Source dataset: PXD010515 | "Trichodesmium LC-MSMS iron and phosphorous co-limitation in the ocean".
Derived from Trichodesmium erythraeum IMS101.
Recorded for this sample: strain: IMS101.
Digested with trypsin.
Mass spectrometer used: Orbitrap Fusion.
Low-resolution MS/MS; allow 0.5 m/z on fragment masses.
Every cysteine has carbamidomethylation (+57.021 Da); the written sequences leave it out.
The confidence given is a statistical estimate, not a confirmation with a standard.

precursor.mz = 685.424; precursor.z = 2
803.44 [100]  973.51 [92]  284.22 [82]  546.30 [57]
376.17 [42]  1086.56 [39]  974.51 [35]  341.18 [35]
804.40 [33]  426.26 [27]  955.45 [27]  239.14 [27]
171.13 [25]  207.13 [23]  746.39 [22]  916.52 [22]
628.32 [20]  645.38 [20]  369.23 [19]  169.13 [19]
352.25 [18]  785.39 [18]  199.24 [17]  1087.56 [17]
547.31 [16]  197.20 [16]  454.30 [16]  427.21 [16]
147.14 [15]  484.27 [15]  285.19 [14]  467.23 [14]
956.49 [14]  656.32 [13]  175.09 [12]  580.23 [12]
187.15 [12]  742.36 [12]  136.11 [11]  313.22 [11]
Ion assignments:
147.14,y1 +K
376.17,y4 +GTA
546.30,y6 +GI
645.38,y7 +V
746.39,y8 +T
803.44,y9 +G
916.52,y10 +L
973.51,y11 +G
1086.56,y12 +L
171.13,b2 +IG
284.22,b3 +L
454.30,b5 +LG
628.32,y7-NH3
785.39,y9-H2O
955.45,y11-H2O
369.23,a4
426.26,a5
547.31,y6 iso1
804.40,y9 iso1
974.51,y11 iso1
1087.56,y12 iso1
Candidate peptides: {"IGLLGLGTVGIGTAK": "99%"}
Formula: C62H112N16O18; Calculated mass: 1368.8341 Da; Protein: Homoserine dehydrogenase (Tery_4567, Q10W31); Residues: 5-19; Precursor neutral mass: 1368.833 Da; Residues whose order the peaks leave open: I1-G2, G10-I11, G12-A14